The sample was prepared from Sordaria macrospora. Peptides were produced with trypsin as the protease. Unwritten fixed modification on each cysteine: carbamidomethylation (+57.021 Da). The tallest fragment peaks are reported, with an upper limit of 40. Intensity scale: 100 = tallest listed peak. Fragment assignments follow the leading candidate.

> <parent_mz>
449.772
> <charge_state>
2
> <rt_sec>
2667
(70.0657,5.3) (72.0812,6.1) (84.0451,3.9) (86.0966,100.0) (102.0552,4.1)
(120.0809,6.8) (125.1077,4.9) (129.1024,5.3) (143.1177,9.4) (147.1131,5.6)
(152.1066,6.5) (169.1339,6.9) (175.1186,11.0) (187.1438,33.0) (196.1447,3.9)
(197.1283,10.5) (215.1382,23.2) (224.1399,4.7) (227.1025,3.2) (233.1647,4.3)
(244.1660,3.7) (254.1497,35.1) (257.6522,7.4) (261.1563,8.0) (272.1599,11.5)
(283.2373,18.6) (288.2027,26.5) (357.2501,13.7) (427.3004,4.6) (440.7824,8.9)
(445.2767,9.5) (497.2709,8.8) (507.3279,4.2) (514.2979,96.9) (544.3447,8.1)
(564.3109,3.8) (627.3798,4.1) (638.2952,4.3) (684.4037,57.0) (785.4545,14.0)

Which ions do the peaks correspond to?
175.1186 (y1 +R), 288.2027 (y2 +L), 514.2979 (y4 +PE), 257.6522 (y4 2+), 627.3798 (y5 +I), 684.4037 (y6 +G), 785.4545 (y7 +T), 215.1382 (b2 +LT), 272.1599 (b3 +G), 497.2709 (y4-NH3), 197.1283 (b2-H2O), 254.1497 (b3-H2O), 187.1438 (a2), 244.1660 (a3), 227.1025 (internal PE), 70.0657 (P immonium), 84.0451 (E-H2O immonium), 86.0966 (L/I immonium), 102.0552 (E immonium)

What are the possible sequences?
LTGIPELR (prob. 0.99)

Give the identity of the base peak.
The signal at m/z 86.0966 corresponds to L/I immonium, namely the immonium ion of leucine or isoleucine.